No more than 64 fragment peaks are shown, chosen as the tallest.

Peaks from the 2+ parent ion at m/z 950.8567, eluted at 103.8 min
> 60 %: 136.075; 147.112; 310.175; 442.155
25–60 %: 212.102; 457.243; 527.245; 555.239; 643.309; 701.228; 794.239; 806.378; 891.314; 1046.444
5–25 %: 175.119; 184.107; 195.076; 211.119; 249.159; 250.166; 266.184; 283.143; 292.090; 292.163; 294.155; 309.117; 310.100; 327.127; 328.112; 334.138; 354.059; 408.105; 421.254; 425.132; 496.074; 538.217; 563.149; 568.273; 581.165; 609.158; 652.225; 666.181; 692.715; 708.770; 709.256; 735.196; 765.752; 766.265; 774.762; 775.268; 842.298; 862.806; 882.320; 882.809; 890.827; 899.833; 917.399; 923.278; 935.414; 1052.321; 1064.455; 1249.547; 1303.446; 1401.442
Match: unassigned

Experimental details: Organisms in this study: Homo sapiens and Mus musculus. The protease used was trypsin. Measured on Q Exactive.